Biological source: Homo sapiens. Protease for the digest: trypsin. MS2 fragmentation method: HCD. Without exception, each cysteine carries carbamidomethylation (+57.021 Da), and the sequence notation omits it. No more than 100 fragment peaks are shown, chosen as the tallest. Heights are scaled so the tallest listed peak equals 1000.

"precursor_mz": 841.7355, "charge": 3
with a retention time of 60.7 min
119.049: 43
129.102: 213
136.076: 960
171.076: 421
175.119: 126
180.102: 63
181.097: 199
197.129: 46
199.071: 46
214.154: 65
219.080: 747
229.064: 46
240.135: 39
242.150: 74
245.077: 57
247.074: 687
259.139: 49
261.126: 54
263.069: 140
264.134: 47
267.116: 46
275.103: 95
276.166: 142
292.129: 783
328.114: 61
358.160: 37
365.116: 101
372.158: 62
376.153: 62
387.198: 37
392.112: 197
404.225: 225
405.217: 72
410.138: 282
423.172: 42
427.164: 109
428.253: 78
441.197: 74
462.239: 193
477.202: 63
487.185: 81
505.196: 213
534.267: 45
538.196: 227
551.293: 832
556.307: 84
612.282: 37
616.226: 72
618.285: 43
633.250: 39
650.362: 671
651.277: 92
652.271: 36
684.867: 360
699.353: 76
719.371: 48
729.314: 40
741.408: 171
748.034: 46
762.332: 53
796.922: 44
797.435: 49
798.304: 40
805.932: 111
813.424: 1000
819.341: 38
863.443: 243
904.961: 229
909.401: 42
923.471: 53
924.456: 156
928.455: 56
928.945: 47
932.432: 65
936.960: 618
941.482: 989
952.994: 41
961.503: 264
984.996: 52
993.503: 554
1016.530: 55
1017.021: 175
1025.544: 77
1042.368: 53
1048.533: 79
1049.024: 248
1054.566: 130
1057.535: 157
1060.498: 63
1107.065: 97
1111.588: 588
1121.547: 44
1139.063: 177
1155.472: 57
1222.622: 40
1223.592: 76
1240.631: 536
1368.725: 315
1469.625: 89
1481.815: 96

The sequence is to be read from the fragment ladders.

The uncharged mass of the precursor at m/z 841.7355 (3+) is 2522.185 Da.

y-ion series, C-terminus onward, starting at 19.018 (water plus a proton):
y1 175.119: +156.101 = R
y2 276.166: +101.047 = T
y3 404.225: +128.059 = Q
y4 551.293: +147.068 = F
y5 650.362: +99.069 = V
y6 813.424: +163.062 = Y
y7 941.482: +128.058 = Q
y8 1054.566: +113.084 = L/I
y9 1111.588: +57.022 = G
y10 1240.631: +129.043 = E
y11 1368.725: +128.094 = K
y12 1481.815: +113.090 = L/I
Spacing between the final y ion and MH+: 1041.38 = unidentified residues

b series, N-terminal residue first, counted from a proton (1.007):
b2 247.074: +246.067 = tentatively D + M, order unknown
b3 410.138: +163.064 = Y
b4 538.196: +128.058 = Q
b5 651.277: +113.081 = L/I
b? 1155.472: +504.195 = unidentified residues
b? 1469.625: +314.153 = tentatively Q + W, order unknown

Given the precursor mass, the b ion at 651.277 and the y ion at 1481.815 break bonds that are 391.11 apart: unidentified residues

That gives [gap 246.067]YQL[gap 391.11]LKEGLQYVFQTR; these steps do not settle the rest. Leu and Ile weigh the same, so both are written L.

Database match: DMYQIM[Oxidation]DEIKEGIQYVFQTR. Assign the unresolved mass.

DM accounts for the 246.067 gap (calc. 246.067).
M[Oxidation]DE accounts for the 391.11 gap (calc. 391.105).
The whole peptide comes to 2522.182 Da, against 2522.185 measured.

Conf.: secure, 99%
Fragment matches: Imm-Y (136.08), y1 (175.12), internal QI-CO (214.15), a2 (219.08), b2-H2O (229.06), internal QI (242.15), internal DE (245.08), b2 (247.07), y2-NH3 (259.14), internal IM[Oxidation] (261.13), internal M[Oxidation]D (263.07), internal YQ-CO (264.13), y2 (276.17), internal YQ (292.13), internal DEI (358.16), internal IM[Oxidation]D (376.15), y3-NH3 (387.20), internal M[Oxidation]DE (392.11), y3 (404.23), b3 (410.14), internal MYQ (423.17), internal IKEG (428.25), y7-H2O++ (462.24), internal IM[Oxidation]DE (505.20), y4-NH3 (534.27), b4 (538.20), y4 (551.29), y5 (650.36), b5 (651.28), y11++ (684.87), y12++ (741.41), y13-H2O++ (796.92), y13++ (805.93), y6 (813.42), y14++ (863.44), y15-CH4SO++ (904.96), y7-H2O (923.47), y7-NH3 (924.46), y15-NH3++ (928.46), y15++ (936.96), y7 (941.48), y16-CH4SO++ (961.50), y16-NH3++ (985.00), y16++ (993.50), y17-H2O++ (1048.53), y17-NH3++ (1049.02), y8 (1054.57), y17++ (1057.54), b17++ (1060.50), y18-CH4SO++ (1107.07), y9 (1111.59), y18++ (1139.06), b9 (1155.47), y10-H2O (1222.62), y10 (1240.63), y11 (1368.73), b12 (1469.63), y12 (1481.82)